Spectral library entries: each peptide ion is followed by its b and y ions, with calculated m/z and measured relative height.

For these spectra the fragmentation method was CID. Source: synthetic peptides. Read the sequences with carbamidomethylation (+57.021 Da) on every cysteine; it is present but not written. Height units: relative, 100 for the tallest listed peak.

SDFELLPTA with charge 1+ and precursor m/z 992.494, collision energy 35
401.239, 2 y4
479.177, 1 b4
592.261, 11 b5
705.345, 100 b6
802.398, 2 b7
903.446, 5 b8

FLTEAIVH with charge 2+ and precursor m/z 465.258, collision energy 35
156.077, 2 y1
255.145, 2 y2
261.160, 37 b2
335.182, 5 y6^2+
362.207, 7 b3
368.229, 5 y3
439.266, 8 y4
491.250, 2 b4
562.287, 2 b5
568.309, 10 y5
669.357, 100 y6
675.371, 1 b6
774.440, 1 b7
782.441, 2 y7

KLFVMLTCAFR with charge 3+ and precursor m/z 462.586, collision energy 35
175.119, 8 y1
197.116, 4 y3^2+
242.186, 8 b2
277.131, 22 y4^2+
310.185, 6 b5^2+
322.187, 24 y2
327.655, 57 y5^2+
366.727, 39 b6^2+
384.197, 31 y6^2+
389.255, 10 b3
393.224, 37 y3
417.251, 100 b7^2+
449.717, 18 y7^2+
488.323, 47 b4
497.267, 18 b8^2+
499.252, 8 y8^2+
532.785, 22 b9^2+
553.255, 65 y4
572.786, 24 y9^2+
606.319, 10 b10^2+
619.364, 51 b5
629.328, 8 y10^2+
654.303, 43 y5
732.448, 35 b6
767.387, 8 y6
833.495, 8 b7